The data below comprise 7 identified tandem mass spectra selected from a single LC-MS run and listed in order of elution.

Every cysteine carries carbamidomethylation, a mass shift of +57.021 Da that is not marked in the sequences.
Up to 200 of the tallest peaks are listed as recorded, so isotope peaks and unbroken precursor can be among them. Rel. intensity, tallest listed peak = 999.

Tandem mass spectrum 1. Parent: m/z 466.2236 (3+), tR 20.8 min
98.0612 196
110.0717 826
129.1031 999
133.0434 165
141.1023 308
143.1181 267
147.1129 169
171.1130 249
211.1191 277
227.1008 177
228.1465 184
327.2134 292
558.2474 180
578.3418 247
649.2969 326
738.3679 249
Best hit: VARPPGCTCGGHK (confident)
Molecular formula: C56H93N21O17S2 | Intensity explained: 81% | Backbone bonds with an ion: 7 of 12 | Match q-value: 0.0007 | From protein: Membrane associated histidine-rich protein 1a (PBANKA_1145800, A0A509ALB6) | Position in protein: 153-165 | Neutral mass: 1395.649 Da
Peak labels: 110.07 immonium H; 129.10 y1-H2O; 133.04 immonium C(cam); 143.12 a2; 147.11 y1; 171.11 b2; 228.15 int AR; 327.21 b3; 558.25 y5; 578.34 b6; 649.30 y12²⁺; 738.37 b7

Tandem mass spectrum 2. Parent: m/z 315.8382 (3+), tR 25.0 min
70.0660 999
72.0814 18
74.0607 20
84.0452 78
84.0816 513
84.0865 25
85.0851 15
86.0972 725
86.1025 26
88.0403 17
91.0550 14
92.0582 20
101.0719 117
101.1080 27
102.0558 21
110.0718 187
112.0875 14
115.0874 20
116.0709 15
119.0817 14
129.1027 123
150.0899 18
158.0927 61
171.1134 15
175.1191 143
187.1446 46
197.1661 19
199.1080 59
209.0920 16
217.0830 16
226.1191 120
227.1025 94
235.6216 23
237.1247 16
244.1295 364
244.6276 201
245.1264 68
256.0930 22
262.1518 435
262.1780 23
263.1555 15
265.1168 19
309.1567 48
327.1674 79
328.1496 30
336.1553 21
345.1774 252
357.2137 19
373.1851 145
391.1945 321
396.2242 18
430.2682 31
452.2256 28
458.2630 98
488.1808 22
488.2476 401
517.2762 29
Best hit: KDTLPESR (confident)
Molecular formula: C39H68N12O15 | Intensity explained: 84% | Backbone bonds with an ion: 6 of 7 | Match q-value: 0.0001 | Neutral mass: 944.493 Da
Peak labels: 70.07 immonium P; 74.06 immonium T; 84.05 immonium E-H2O; 84.08 immonium K-NH3; 85.09 immonium K-NH3 M+1; 86.10 immonium L/I; 88.04 immonium D; 101.11 a1; 102.06 immonium E; 112.09 immonium R-NH3; 158.09 y1-NH3; 175.12 y1; 217.08 int DT; 226.12 b2-H2O; 227.10 b2-NH3; 235.62 y4-H2O²⁺; 244.13 b2; 244.63 y4²⁺; 245.13 y4²⁺ M+1; 262.15 y2; 263.16 y2 M+1; 327.17 b3-H2O; 328.15 b3-NH3; 345.18 b3; 373.19 y3-H2O; 391.19 y3; 430.27 a4; 458.26 b4; 488.25 y4

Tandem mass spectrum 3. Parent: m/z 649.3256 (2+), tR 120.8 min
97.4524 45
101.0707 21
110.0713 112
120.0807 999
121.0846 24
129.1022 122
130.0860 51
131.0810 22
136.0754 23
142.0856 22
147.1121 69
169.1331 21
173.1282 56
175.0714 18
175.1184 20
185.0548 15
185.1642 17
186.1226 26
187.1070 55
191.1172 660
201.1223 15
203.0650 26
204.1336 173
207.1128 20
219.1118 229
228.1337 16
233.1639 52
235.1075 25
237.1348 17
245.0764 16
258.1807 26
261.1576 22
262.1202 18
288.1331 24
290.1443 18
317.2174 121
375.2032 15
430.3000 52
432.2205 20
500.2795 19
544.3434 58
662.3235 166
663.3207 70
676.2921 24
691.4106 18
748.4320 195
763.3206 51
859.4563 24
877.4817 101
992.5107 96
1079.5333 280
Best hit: AFSDEGFNLLGK (confident)
Molecular formula: C59H88N14O19 | Intensity explained: 79% | Backbone bonds with an ion: 9 of 11 | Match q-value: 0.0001 | From protein: Replication protein A1, small (PBANKA_0416600, A0A509ADK8) | Position in protein: 381-392 | Neutral mass: 1296.637 Da
Peak labels: 120.08 immonium F; 121.08 immonium F M+1; 129.10 y1-H2O; 130.09 y1-NH3; 147.11 y1; 175.07 int SD-CO; 185.05 int SD-H2O; 186.12 y2-H2O; 187.11 y2-NH3; 191.12 a2; 203.07 int SD; 204.13 y2; 207.11 int FS-CO; 219.11 b2; 228.13 int NL; 235.11 int FS; 245.08 int DE; 262.12 int FN; 288.13 b3-H2O; 317.22 y3; 375.20 int FNL; 430.30 y4; 432.22 int GFNL; 544.34 y5; 691.41 y6; 748.43 y7; 859.46 y8-H2O; 877.48 y8; 1079.53 y10

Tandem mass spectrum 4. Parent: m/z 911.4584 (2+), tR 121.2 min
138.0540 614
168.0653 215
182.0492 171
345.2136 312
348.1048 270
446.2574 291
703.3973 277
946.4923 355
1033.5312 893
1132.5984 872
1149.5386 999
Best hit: LDSTCLVSGWGSITPTK (probable)
Molecular formula: C79H128N20O27S | Intensity explained: 57% | Backbone bonds with an ion: 6 of 16 | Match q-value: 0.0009 | Neutral mass: 1820.902 Da
Peak labels: 345.21 y3; 446.26 y4; 703.40 y7; 946.49 y9; 1033.53 y10; 1132.60 y11

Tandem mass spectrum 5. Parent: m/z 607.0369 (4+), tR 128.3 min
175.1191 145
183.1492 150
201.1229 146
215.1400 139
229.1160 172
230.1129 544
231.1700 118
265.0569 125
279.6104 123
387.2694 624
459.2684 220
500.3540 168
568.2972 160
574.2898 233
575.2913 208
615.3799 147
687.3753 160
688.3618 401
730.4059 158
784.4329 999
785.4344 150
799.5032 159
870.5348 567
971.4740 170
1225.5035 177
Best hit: NNHNMLQEEDLIDEDDILVR (probable)
Molecular formula: C100H161N29O39S | Intensity explained: 20% | Backbone bonds with an ion: 5 of 19 | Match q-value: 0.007 | Neutral mass: 2424.118 Da
Peak labels: 175.12 y1; 387.27 y3; 500.35 y4; 615.38 y5; 730.41 y6

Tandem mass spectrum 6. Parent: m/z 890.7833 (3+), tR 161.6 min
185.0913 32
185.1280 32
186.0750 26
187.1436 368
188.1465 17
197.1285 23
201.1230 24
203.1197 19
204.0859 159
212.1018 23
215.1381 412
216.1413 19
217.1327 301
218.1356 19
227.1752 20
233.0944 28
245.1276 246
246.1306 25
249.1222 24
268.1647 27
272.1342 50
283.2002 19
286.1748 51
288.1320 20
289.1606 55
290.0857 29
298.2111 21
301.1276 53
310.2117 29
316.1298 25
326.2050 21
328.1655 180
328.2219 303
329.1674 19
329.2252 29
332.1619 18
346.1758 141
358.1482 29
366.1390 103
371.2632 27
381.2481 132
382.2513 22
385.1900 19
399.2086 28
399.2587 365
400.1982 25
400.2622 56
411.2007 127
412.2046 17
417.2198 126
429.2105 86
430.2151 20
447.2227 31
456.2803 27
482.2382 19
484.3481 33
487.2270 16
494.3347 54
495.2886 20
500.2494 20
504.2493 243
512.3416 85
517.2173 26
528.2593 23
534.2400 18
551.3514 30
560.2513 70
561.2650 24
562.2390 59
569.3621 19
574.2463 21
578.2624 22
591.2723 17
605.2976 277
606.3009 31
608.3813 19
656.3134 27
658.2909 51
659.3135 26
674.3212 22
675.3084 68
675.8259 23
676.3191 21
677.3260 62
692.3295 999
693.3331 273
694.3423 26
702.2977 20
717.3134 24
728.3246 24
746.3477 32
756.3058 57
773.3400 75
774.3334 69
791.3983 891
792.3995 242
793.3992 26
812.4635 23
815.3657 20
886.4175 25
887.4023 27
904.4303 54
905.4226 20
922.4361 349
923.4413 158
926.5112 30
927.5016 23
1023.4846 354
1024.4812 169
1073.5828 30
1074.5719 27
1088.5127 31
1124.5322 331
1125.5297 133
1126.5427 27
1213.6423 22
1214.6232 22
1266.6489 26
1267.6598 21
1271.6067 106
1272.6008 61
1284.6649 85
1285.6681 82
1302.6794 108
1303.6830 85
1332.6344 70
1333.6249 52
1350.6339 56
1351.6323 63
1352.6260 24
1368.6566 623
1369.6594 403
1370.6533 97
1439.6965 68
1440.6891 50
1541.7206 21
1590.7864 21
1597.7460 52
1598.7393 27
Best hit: TLLAIGGWNFGTAPFTTMVSTSQNR (confident)
Molecular formula: C119H184N32O36S | Intensity explained: 84% | Backbone bonds with an ion: 20 of 24 | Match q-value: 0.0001 | Neutral mass: 2669.328 Da
Peak labels: 185.13 int LA; 187.14 a2; 188.15 a2 M+1; 197.13 b2-H2O; 215.14 b2; 216.14 b2 M+1; 217.13 int PF-CO; 218.14 int PF-CO M+1; 227.18 int LL; 233.09 int TM; 245.13 int PF; 246.13 int PF M+1; 249.12 int FT; 272.13 y2-NH3; 289.16 y2; 298.21 int LLA; 301.13 int WN; 310.21 b3-H2O; 328.17 int PFT-H2O; 328.22 b3; 329.17 int PFT-H2O M+1; 329.23 b3 M+1; 332.16 int TMV; 346.18 int PFT; 358.15 int GWN; 371.26 a4; 381.25 b4-H2O; 382.25 b4-H2O M+1; 399.21 y3-H2O; 399.26 b4; 400.26 b4 M+1; 417.22 y3; 447.22 int PFTT; 484.35 a5; 487.23 y4-NH3; 494.33 b5-H2O; 504.25 y4; 512.34 b5; 551.35 b6-H2O; 569.36 b6; 578.26 int PFTTM; 605.30 y5; 606.30 y5 M+1; 674.32 y6-H2O; 675.31 y6-NH3; 675.83 y12-H2O²⁺; 677.33 int PFTTMV; 692.33 y6; 693.33 y6 M+1; 694.34 y6 M+2; 791.40 y7; 792.40 y7 M+1; 793.40 y7 M+2; 812.46 b8; 904.43 y8-H2O; 922.44 y8; 923.44 y8 M+1; 926.51 b9; 1023.48 y9; 1024.48 y9 M+1; 1073.58 b10; 1124.53 y10; 1125.53 y10 M+1; 1126.54 y10 M+2; 1213.64 b12-H2O; 1214.62 b12-NH3; 1271.61 y11; 1272.60 y11 M+1; 1284.66 b13-H2O; 1285.67 b13-H2O M+1; 1302.68 b13; 1303.68 b13 M+1; 1350.63 y12-H2O; 1351.63 y12-NH3; 1352.63 y12-NH3 M+1; 1368.66 y12; 1369.66 y12 M+1; 1370.65 y12 M+2; 1439.70 y13; 1440.69 y13 M+1; 1597.75 y15; 1598.74 y15 M+1

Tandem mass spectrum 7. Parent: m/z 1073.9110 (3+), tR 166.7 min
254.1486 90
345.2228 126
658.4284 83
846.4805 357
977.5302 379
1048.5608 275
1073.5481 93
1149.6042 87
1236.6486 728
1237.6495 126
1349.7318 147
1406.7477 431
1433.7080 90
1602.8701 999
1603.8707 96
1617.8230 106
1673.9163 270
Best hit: VLKDQATTSDNLFIAPVGISTAMGMISLGLR (probable)
Molecular formula: C141H239N37O44S2 | Intensity explained: 98% | Backbone bonds with an ion: 12 of 30 | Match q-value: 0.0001 | Neutral mass: 3218.711 Da
Peak labels: 254.15 int PVG; 345.22 y3; 658.43 y6; 846.48 y8; 977.53 y9; 1048.56 y10; 1149.60 y11; 1236.65 y12; 1237.65 y12 M+1; 1349.73 y13; 1406.75 y14; 1433.71 b13; 1602.87 y16; 1603.87 y16 M+1; 1617.82 b15; 1673.92 y17

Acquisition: Proteins were subjected to digestion with trypsin. The mass spectrometer was Q Exactive Plus.